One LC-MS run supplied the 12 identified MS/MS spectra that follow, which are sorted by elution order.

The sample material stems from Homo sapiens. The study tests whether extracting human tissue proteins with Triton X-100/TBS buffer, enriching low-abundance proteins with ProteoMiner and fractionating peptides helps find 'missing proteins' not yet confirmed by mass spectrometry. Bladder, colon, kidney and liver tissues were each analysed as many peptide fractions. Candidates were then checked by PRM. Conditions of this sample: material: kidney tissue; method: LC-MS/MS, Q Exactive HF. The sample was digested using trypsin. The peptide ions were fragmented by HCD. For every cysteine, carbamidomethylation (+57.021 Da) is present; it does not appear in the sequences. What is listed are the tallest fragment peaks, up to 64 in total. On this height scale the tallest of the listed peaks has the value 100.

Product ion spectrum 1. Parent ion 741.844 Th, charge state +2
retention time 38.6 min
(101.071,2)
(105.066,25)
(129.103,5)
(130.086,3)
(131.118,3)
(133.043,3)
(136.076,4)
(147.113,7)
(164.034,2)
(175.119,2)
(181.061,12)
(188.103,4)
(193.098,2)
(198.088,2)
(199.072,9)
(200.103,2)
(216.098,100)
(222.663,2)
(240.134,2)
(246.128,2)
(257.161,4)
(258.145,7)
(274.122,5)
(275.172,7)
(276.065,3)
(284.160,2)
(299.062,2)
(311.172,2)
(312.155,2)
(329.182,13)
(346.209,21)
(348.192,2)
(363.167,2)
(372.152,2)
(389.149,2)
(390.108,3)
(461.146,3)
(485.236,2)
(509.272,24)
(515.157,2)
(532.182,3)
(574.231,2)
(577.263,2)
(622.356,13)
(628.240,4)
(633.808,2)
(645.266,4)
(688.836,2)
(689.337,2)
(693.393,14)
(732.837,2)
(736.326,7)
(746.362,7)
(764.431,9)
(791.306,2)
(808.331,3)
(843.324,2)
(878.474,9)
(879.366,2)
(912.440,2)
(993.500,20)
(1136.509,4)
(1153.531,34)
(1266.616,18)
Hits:
1) SQICDNAALYAQK selected as M+1	fairly high
Backbone bonds with an ion: 11 of 12
Protein match: Exportin-2 (CSE1L, P55060)
Protein's organism: Homo sapiens
Fragment ions:
m/z 101.071: immonium Q
m/z 129.103: y1-18
m/z 130.086: y1-17
m/z 133.043: immonium C(cam)
m/z 136.076: immonium Y
m/z 147.113: y1
m/z 188.103: a2
m/z 198.088: b2-18
m/z 199.072: b2-17
m/z 200.103: int(AQ)
m/z 216.098: b2
m/z 246.128: int(IC-28)
m/z 257.161: y2-18
m/z 258.145: y2-17
m/z 274.122: int(IC)
m/z 275.172: y2
m/z 276.065: int(CD)
m/z 311.172: b3-18
m/z 312.155: b3-17
m/z 329.182: b3
m/z 346.209: y3
m/z 348.192: int(ALY)
m/z 363.167: int(YAQ)
m/z 372.152: int(DNAA)
m/z 389.149: int(ICD)
m/z 390.108: int(CDN)
m/z 461.146: int(CDNA)
m/z 509.272: y4
m/z 622.356: y5
m/z 633.808: y11^2
m/z 688.836: y12-18^2
m/z 689.337: y12-18^2 M+1
m/z 693.393: y6
m/z 732.837: prec-17^2
m/z 764.431: y7
m/z 843.324: b8-17
m/z 878.474: y8
m/z 993.500: y9
m/z 1136.509: b10
m/z 1153.531: y10
m/z 1266.616: y11

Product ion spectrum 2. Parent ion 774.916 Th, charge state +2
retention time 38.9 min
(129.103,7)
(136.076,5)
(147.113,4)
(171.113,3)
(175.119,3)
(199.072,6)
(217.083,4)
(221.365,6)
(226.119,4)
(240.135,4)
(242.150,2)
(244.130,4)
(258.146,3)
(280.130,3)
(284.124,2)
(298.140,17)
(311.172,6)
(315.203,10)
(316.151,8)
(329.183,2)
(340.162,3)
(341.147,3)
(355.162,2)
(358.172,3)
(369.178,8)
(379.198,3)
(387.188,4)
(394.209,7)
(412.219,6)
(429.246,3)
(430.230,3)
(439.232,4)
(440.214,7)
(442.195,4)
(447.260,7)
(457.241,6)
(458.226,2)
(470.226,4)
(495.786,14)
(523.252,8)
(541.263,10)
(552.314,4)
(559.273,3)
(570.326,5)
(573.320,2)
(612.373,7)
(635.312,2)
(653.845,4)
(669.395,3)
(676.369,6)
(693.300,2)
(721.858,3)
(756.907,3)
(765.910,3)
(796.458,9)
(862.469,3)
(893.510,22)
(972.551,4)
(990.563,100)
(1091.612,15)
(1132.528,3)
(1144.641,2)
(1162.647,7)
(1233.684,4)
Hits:
1) ESVAATPPPSPSLPAK	high
Backbone bonds with an ion: 10 of 15
Protein match: Low-density lipoprotein receptor-related protein 2 (LRP2, P98164)
Protein's organism: Homo sapiens
Fragment ions:
m/z 129.103: y1-18
m/z 147.113: y1
m/z 171.113: int(VA)
m/z 199.072: b2-18
m/z 217.083: b2
m/z 226.119: int(AAT-18)
m/z 240.135: int(SVA-18)
m/z 242.150: int(VAA)
m/z 244.130: int(AAT)
m/z 258.146: int(SVA)
m/z 298.140: b3-18
m/z 315.203: y3
m/z 316.151: b3
m/z 329.183: int(SVAA)
m/z 369.178: b4-18
m/z 379.198: int(PPPS)
m/z 387.188: b4
m/z 430.230: a5
m/z 440.214: b5-18
m/z 447.260: y9^2
m/z 458.226: b5
m/z 495.786: y10^2
m/z 541.263: b6-18
m/z 559.273: b6
m/z 573.320: y12-17^2
m/z 612.373: y6
m/z 765.910: prec-18^2
m/z 796.458: y8
m/z 893.510: y9
m/z 972.551: y10-18
m/z 990.563: y10
m/z 1091.612: y11
m/z 1144.641: y12-18
m/z 1162.647: y12
m/z 1233.684: y13

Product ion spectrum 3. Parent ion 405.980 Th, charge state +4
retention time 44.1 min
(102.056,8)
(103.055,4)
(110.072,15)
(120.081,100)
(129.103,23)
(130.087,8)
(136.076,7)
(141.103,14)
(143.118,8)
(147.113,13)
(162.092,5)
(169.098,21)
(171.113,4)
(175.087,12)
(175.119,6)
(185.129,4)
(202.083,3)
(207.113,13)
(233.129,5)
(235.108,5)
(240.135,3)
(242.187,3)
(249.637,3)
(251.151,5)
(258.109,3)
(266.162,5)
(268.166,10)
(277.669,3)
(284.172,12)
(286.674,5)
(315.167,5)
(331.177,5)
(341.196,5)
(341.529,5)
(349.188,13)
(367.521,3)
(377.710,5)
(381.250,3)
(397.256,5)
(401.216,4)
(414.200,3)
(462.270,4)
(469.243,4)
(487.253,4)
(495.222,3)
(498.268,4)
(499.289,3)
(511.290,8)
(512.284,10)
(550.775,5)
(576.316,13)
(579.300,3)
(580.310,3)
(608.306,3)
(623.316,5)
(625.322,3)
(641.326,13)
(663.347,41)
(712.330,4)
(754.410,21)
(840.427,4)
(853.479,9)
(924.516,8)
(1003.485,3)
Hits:
1) LKQETPAVLEDLHK	high
Backbone bonds with an ion: 11 of 13
Protein match: Polyamine-transporting ATPase 13A3 (ATP13A3, Q9H7F0)
Protein's organism: Homo sapiens
Fragment ions:
m/z 102.056: immonium E
m/z 110.072: immonium H
m/z 129.103: y1-18
m/z 130.087: y1-17
m/z 147.113: y1
m/z 242.187: b2
m/z 266.162: y2-18
m/z 268.166: int(PAV)
m/z 284.172: y2
m/z 341.196: y9^3
m/z 341.529: y9^3 M+1
m/z 377.710: y6^2
m/z 381.250: int(PAVL)
m/z 397.256: y3
m/z 487.253: int(KQET)
m/z 495.222: int(EDLH)
m/z 499.289: b4
m/z 511.290: y9^2
m/z 512.284: y4
m/z 623.316: y5-18
m/z 625.322: int(PAVLED)
m/z 641.326: y5
m/z 754.410: y6
m/z 853.479: y7
m/z 924.516: y8

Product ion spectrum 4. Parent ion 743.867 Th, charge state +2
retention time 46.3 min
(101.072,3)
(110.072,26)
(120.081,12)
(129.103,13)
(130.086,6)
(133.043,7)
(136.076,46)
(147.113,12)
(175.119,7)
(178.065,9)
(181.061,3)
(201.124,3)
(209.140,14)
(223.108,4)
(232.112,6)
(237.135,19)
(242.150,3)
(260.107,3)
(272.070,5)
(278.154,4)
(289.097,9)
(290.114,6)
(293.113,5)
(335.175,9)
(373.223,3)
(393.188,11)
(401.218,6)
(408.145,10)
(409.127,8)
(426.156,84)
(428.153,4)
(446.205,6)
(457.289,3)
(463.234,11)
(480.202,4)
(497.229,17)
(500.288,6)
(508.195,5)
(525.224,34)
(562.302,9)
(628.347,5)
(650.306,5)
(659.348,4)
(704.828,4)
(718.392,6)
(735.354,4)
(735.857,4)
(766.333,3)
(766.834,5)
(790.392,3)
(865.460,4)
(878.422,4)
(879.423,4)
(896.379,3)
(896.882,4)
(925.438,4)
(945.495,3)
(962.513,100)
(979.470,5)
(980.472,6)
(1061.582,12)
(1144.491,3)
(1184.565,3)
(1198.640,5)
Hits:
1) CQHVPFGVVQGMK	high
Backbone bonds with an ion: 10 of 12
Protein match: Probable arginine--tRNA ligase, mitochondrial (RARS2, Q5T160)
Protein's organism: Homo sapiens
Fragment ions:
m/z 101.072: immonium Q
m/z 110.072: immonium H
m/z 120.081: immonium F
m/z 129.103: y1-18
m/z 130.086: y1-17
m/z 133.043: a1
m/z 147.113: y1
m/z 209.140: int(HV-28)
m/z 237.135: int(HV)
m/z 272.070: b2-17
m/z 278.154: y2
m/z 289.097: b2
m/z 335.175: y3
m/z 401.218: int(VPFG)
m/z 408.145: b3-18
m/z 409.127: b3-17
m/z 426.156: b3
m/z 446.205: y4-17
m/z 463.234: y4
m/z 497.229: a4
m/z 500.288: int(PFGVV)
m/z 508.195: b4-17
m/z 525.224: b4
m/z 562.302: y5
m/z 628.347: int(PFGVVQ)
m/z 718.392: y7
m/z 735.354: prec-17^2
m/z 735.857: prec-17^2 M+1
m/z 865.460: y8
m/z 925.438: b8
m/z 945.495: y9-17
m/z 962.513: y9
m/z 1061.582: y10
m/z 1198.640: y11

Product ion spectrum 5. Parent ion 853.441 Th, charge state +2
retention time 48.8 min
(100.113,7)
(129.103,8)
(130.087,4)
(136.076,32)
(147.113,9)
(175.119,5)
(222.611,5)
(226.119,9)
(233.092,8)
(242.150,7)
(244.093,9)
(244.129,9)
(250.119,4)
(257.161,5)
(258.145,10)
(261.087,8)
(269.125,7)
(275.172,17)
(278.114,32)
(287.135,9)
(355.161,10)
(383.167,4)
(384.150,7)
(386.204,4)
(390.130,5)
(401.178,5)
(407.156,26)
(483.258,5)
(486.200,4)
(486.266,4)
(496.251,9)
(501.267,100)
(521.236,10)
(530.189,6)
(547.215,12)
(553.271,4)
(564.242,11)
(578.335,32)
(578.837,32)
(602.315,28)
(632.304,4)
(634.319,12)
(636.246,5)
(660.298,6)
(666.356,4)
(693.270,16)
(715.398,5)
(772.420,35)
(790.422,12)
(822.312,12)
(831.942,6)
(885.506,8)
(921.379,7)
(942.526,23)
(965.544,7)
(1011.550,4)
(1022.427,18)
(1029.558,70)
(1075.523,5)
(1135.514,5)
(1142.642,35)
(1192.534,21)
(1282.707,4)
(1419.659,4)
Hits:
1) YNER(+0.98)ISGLGLTPEQK	high
Backbone bonds with an ion: 12 of 14
Protein match: Apoptosis-inducing factor 1, mitochondrial (AIFM1, O95831)
Protein's organism: Homo sapiens
Fragment ions:
m/z 129.103: y1-18
m/z 130.087: y1-17
m/z 136.076: immonium Y
m/z 147.113: y1
m/z 244.093: int(NE)
m/z 250.119: a2
m/z 257.161: y2-18
m/z 258.145: y2-17
m/z 261.087: b2-17
m/z 269.125: int(ER(+0.98)-18)
m/z 275.172: y2
m/z 278.114: b2
m/z 287.135: int(ER(+0.98))
m/z 355.161: int(PEQ)
m/z 383.167: int(NER(+0.98)-18)
m/z 386.204: y3-18
m/z 390.130: b3-17
m/z 401.178: int(NER(+0.98))
m/z 407.156: b3
m/z 483.258: y4-18
m/z 496.251: b9^2
m/z 501.267: y4
m/z 547.215: b4-17
m/z 564.242: b4
m/z 602.315: y5
m/z 660.298: b5-17
m/z 715.398: y6
m/z 772.420: y7
m/z 885.506: y8
m/z 942.526: y9
m/z 1011.550: y10-18
m/z 1029.558: y10
m/z 1142.642: y11
m/z 1282.707: y12-17

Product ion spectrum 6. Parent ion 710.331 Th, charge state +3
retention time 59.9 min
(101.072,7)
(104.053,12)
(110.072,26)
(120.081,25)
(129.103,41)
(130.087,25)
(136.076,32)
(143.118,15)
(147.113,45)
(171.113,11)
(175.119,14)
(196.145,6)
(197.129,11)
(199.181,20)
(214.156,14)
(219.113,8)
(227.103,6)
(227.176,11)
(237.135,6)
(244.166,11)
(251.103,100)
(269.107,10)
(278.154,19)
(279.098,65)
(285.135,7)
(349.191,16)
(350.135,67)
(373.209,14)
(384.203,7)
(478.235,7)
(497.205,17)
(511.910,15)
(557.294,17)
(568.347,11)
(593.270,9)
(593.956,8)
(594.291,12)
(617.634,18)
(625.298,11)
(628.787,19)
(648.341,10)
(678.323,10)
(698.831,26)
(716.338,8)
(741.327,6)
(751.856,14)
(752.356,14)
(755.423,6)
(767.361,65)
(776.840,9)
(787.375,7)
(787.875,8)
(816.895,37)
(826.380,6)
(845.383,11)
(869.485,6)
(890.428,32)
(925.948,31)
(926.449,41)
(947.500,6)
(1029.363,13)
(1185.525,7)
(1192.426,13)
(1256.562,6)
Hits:
1) DYAFVHFSNREDAVEAMK	high
Backbone bonds with an ion: 12 of 17
Protein match: APOBEC1 complementation factor (A1CF, Q9NQ94)
Protein's organism: Homo sapiens
Fragment ions:
m/z 104.053: immonium M
m/z 110.072: immonium H
m/z 120.081: immonium F
m/z 129.103: y1-18
m/z 130.087: y1-17
m/z 136.076: immonium Y
m/z 143.118: int(AV-28)
m/z 147.113: y1
m/z 171.113: int(AV)
m/z 219.113: int(AF)
m/z 237.135: int(VH)
m/z 251.103: a2
m/z 278.154: y2
m/z 279.098: b2
m/z 285.135: int(HF)
m/z 349.191: y3
m/z 350.135: b3
m/z 384.203: int(FVH)
m/z 478.235: y4
m/z 497.205: b4
m/z 593.956: y15^3
m/z 594.291: y15^3 M+1
m/z 617.634: y16^3
m/z 625.298: y11^2
m/z 648.341: y6
m/z 698.831: y12^2
m/z 741.327: b12^2
m/z 767.361: y13^2
m/z 776.840: b13^2
m/z 816.895: y14^2
m/z 826.380: b14^2
m/z 890.428: y15^2
m/z 925.948: y16^2
m/z 926.449: y16^2 M+1

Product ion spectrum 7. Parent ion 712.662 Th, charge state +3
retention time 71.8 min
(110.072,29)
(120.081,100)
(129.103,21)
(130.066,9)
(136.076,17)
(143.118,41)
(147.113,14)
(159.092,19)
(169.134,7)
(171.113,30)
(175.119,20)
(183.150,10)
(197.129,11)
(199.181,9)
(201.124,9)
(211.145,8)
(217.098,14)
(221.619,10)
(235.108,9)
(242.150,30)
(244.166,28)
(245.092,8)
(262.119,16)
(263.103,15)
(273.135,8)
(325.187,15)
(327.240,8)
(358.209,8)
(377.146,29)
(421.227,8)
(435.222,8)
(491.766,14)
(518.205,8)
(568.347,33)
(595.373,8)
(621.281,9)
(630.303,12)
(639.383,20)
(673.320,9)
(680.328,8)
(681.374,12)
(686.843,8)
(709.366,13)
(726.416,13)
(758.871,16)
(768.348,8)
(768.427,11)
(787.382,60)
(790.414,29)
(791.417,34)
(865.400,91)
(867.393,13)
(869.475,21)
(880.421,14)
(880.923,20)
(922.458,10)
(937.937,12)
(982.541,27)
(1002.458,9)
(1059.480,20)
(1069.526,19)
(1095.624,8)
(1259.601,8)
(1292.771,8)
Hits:
1) FNN(+0.98)WGGSLSLGHPFGATGCR	fairly high
Backbone bonds with an ion: 12 of 19
Protein match: Trifunctional enzyme subunit beta, mitochondrial (HADHB, P55084)
Protein's organism: Homo sapiens
Fragment ions:
m/z 110.072: immonium H
m/z 120.081: immonium F
m/z 143.118: int(LG-28)
m/z 159.092: immonium W
m/z 171.113: int(LG)
m/z 175.119: y1
m/z 201.124: int(SL)
m/z 245.092: b2-17
m/z 262.119: b2
m/z 377.146: b3
m/z 621.281: y6
m/z 630.303: y12^2
m/z 686.843: y13^2
m/z 758.871: y15^2
m/z 768.348: y7
m/z 787.382: y16^2
m/z 865.400: y8
m/z 880.421: y17^2
m/z 880.923: y17^2 M+1
m/z 937.937: y18^2
m/z 1002.458: y9
m/z 1059.480: y10
m/z 1259.601: y12

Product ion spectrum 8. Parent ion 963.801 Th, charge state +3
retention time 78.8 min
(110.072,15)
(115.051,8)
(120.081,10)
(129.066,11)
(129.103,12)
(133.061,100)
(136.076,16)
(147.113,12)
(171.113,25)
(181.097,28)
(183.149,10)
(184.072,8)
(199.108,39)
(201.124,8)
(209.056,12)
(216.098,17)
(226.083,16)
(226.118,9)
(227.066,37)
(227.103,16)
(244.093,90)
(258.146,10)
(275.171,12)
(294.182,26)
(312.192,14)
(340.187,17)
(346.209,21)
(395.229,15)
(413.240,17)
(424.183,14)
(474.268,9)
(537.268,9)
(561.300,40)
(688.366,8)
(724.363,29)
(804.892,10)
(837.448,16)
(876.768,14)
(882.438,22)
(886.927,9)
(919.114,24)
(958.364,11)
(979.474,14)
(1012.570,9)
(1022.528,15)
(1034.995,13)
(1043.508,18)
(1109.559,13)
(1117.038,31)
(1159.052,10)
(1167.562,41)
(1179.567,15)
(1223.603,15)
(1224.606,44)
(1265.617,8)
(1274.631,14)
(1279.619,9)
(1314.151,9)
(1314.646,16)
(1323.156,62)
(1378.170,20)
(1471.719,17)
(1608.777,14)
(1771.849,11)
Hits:
1) DQPTLTFQSVYHFTNSGQLYSQAQK selected as M+1	fairly high
Backbone bonds with an ion: 19 of 24
Protein match: BRISC and BRCA1-A complex member 2 (BABAM2, Q9NXR7)
Protein's organism: Homo sapiens
Fragment ions:
m/z 110.072: immonium H
m/z 120.081: immonium F
m/z 129.103: y1-18
m/z 136.076: immonium Y
m/z 147.113: y1
m/z 171.113: int(PT-28)
m/z 181.097: int(PT-18)
m/z 199.108: int(PT)
m/z 216.098: a2
m/z 226.083: b2-18
m/z 226.118: int(QP)
m/z 227.066: b2-17
m/z 244.093: b2
m/z 258.146: y2-17
m/z 275.171: y2
m/z 294.182: int(PTL-18)
m/z 312.192: int(PTL)
m/z 346.209: y3
m/z 413.240: int(PTLT)
m/z 424.183: b4-18
m/z 474.268: y4
m/z 537.268: b5-18
m/z 561.300: y5
m/z 688.366: int(PTLTFQ)
m/z 724.363: y6
m/z 804.892: y14^2
m/z 837.448: y7
m/z 882.438: y23^3
m/z 979.474: y17^2
m/z 1022.528: y9
m/z 1034.995: y18-17^2
m/z 1043.508: y18^2
m/z 1109.559: y10
m/z 1117.038: y19^2
m/z 1159.052: y20-17^2
m/z 1167.562: y20^2
m/z 1223.603: y11
m/z 1224.606: y11 M+1
m/z 1265.617: y22-18^2
m/z 1274.631: y22^2
m/z 1314.151: y23-18^2
m/z 1314.646: y23-17^2
m/z 1323.156: y23^2
m/z 1378.170: y24-18^2
m/z 1471.719: y13
m/z 1608.777: y14
m/z 1771.849: y15

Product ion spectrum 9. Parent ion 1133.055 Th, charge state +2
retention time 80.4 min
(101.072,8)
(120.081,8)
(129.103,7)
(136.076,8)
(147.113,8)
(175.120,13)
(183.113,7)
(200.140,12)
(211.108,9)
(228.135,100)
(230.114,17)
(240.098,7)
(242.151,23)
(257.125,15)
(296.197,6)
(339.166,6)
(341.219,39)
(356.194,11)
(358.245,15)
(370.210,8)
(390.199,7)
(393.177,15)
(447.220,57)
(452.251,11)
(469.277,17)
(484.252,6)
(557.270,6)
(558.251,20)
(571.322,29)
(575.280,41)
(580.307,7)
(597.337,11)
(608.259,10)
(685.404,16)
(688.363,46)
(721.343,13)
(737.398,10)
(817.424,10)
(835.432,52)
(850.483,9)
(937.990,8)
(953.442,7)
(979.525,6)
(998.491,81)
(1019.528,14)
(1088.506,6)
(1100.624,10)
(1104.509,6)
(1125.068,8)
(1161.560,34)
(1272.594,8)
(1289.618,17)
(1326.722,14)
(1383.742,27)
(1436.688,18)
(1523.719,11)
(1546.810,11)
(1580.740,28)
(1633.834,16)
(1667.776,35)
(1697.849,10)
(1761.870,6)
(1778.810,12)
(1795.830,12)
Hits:
1) LNLQQSGSFQYYFLQGNEK selected as M+1	fairly high
Backbone bonds with an ion: 16 of 18
Protein match: Glycogen debranching enzyme (AGL, P35573)
Protein's organism: Homo sapiens
Fragment ions:
m/z 101.072: immonium Q
m/z 120.081: immonium F
m/z 129.103: y1-18
m/z 136.076: immonium Y
m/z 147.113: y1
m/z 200.140: a2
m/z 211.108: b2-17
m/z 228.135: b2
m/z 242.151: int(LQ)
m/z 257.125: int(QQ)
m/z 341.219: b3
m/z 356.194: int(NLQ)
m/z 370.210: int(LQQ)
m/z 390.199: y3
m/z 447.220: y4
m/z 452.251: b4-17
m/z 469.277: b4
m/z 484.252: int(NLQQ)
m/z 557.270: y5-18
m/z 558.251: y5-17
m/z 575.280: y5
m/z 580.307: b5-17
m/z 597.337: b5
m/z 688.363: y6
m/z 817.424: y7-18
m/z 835.432: y7
m/z 953.442: y16-18^2
m/z 998.491: y8
m/z 1161.560: y9
m/z 1272.594: y10-17
m/z 1289.618: y10
m/z 1436.688: y11
m/z 1523.719: y12
m/z 1580.740: y13
m/z 1667.776: y14
m/z 1778.810: y15-17
m/z 1795.830: y15

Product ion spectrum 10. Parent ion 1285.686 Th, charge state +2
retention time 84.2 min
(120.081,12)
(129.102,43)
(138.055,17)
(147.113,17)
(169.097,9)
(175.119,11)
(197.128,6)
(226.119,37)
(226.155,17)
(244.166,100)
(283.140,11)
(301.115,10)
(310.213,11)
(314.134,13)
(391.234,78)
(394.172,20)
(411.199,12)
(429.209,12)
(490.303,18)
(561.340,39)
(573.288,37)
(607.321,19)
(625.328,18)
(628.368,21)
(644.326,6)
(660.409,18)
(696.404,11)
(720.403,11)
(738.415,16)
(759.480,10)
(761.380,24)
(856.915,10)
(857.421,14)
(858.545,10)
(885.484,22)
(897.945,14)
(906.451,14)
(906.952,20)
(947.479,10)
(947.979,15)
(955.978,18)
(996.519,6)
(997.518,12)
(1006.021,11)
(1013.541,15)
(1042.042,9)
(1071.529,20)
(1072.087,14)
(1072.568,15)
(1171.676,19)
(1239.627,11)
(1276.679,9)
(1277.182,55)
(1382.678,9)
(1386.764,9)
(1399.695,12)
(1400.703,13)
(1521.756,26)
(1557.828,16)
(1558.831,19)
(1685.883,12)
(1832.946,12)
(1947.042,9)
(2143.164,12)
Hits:
1) EGNKPVLFQGNTNPTDVVVAVFPK	high
Backbone bonds with an ion: 16 of 23
Protein match: Neuropilin-1 (NRP1, O14786)
Protein's organism: Homo sapiens
Fragment ions:
m/z 120.081: immonium F
m/z 129.102: y1-18
m/z 147.113: y1
m/z 197.128: int(PV)
m/z 226.155: y2-18
m/z 244.166: y2
m/z 301.115: b3
m/z 310.213: int(PVL)
m/z 314.134: int(PTD)
m/z 391.234: y3
m/z 411.199: b4-18
m/z 429.209: b4
m/z 490.303: y4
m/z 561.340: y5
m/z 607.321: b6-18
m/z 625.328: b6
m/z 660.409: y6
m/z 720.403: b7-18
m/z 738.415: b7
m/z 759.480: y7
m/z 856.915: b16^2
m/z 857.421: b16^2 M+1
m/z 858.545: y8
m/z 885.484: b8
m/z 897.945: b17-17^2
m/z 906.451: b17^2
m/z 906.952: b17^2 M+1
m/z 947.479: b18-17^2
m/z 947.979: b18-17^2 M+1
m/z 955.978: b18^2
m/z 996.519: b9-17
m/z 1013.541: b9
m/z 1171.676: y11
m/z 1276.679: prec-18^2
m/z 1277.182: prec-17^2
m/z 1382.678: b13-17
m/z 1386.764: y13
m/z 1399.695: b13
m/z 1400.703: b13 M+1
m/z 1557.828: y15
m/z 1558.831: y15 M+1
m/z 1685.883: y16
m/z 1832.946: y17

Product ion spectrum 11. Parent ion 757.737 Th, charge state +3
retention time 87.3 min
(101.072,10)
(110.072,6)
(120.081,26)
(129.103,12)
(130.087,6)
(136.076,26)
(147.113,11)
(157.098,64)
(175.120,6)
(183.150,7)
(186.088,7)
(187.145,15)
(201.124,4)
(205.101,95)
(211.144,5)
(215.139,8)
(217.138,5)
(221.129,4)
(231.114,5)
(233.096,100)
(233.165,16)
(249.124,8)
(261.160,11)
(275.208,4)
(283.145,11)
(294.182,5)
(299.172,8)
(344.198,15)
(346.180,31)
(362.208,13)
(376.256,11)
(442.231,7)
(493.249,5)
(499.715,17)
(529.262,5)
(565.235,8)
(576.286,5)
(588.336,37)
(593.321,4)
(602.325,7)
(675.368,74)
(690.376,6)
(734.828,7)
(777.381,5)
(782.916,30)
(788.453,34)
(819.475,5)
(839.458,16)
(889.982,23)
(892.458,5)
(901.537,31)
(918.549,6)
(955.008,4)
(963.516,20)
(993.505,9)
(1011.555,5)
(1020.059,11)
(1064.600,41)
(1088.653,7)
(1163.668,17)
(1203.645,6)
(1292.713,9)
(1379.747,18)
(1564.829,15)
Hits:
1) TMLFTIGQSEVYLISPDTKK	high
Backbone bonds with an ion: 16 of 19
Protein match: TBC1 domain family member 1 (TBC1D1, Q86TI0)
Protein's organism: Homo sapiens
Fragment ions:
m/z 101.072: immonium Q
m/z 120.081: immonium F
m/z 129.103: y1-18
m/z 130.087: y1-17
m/z 136.076: immonium Y
m/z 147.113: y1
m/z 186.088: int(GQ)
m/z 187.145: int(TI-28)
m/z 201.124: int(IS)
m/z 205.101: a2
m/z 215.139: int(TI)
m/z 221.129: int(FT-28)
m/z 231.114: int(FT-18)
m/z 233.096: b2
m/z 233.165: int(LF-28)
m/z 249.124: int(FT)
m/z 261.160: int(LF)
m/z 275.208: y2
m/z 299.172: int(IGQ)
m/z 344.198: int(LFT-18)
m/z 346.180: b3
m/z 362.208: int(LFT)
m/z 376.256: y3
m/z 442.231: int(PDTK)
m/z 493.249: b4
m/z 576.286: b5-18
m/z 588.336: y5
m/z 675.368: y6
m/z 690.376: y12^2
m/z 782.916: y14^2
m/z 788.453: y7
m/z 839.458: y15^2
m/z 889.982: y16^2
m/z 892.458: b8
m/z 901.537: y8
m/z 955.008: y17-17^2
m/z 963.516: y17^2
m/z 1020.059: y18^2
m/z 1064.600: y9
m/z 1163.668: y10
m/z 1292.713: y11
m/z 1379.747: y12
m/z 1564.829: y14

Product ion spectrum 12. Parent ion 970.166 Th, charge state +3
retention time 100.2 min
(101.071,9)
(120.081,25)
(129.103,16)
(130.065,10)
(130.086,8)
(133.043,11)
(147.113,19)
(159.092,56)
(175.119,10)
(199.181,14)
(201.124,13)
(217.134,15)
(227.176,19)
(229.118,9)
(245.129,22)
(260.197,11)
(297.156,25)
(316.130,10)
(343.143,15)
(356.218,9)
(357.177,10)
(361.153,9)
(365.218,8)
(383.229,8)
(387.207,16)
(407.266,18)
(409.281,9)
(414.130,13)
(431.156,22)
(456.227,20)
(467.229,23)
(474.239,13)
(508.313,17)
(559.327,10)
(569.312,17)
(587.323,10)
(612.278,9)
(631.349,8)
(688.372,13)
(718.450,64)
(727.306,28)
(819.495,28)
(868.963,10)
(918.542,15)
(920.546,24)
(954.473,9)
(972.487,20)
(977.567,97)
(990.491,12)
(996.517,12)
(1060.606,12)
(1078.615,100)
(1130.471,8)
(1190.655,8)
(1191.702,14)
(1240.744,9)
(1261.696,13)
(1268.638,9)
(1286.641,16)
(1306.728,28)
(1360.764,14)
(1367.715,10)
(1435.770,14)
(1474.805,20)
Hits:
1) LLCSITGGTSPAQWEDITGTTPLTFIK selected as M+1	fairly high
Backbone bonds with an ion: 19 of 26
Protein match: Ankyrin-3 (ANK3, Q12955)
Protein's organism: Homo sapiens
Fragment ions:
m/z 101.071: immonium Q
m/z 120.081: immonium F
m/z 129.103: y1-18
m/z 130.086: y1-17
m/z 133.043: immonium C(cam)
m/z 147.113: y1
m/z 159.092: immonium W
m/z 199.181: a2
m/z 201.124: int(SI)
m/z 227.176: b2
m/z 229.118: int(DI)
m/z 260.197: y2
m/z 297.156: int(PAQ)
m/z 316.130: int(WE)
m/z 343.143: int(LCS-18)
m/z 357.177: int(TSPA)
m/z 361.153: int(LCS)
m/z 387.207: b3
m/z 407.266: y3
m/z 431.156: int(WED)
m/z 456.227: b4-18
m/z 474.239: b4
m/z 508.313: y4
m/z 559.327: a5
m/z 569.312: b5-18
m/z 587.323: b5
m/z 612.278: int(PAQWE)
m/z 688.372: b6
m/z 718.450: y6
m/z 727.306: int(PAQWED)
m/z 819.495: y7
m/z 920.546: y8
m/z 972.487: b10-18
m/z 977.567: y9
m/z 990.491: b10
m/z 1060.606: y10-18
m/z 1078.615: y10
m/z 1191.702: y11
m/z 1268.638: b13-18
m/z 1286.641: b13
m/z 1306.728: y12
m/z 1435.770: y13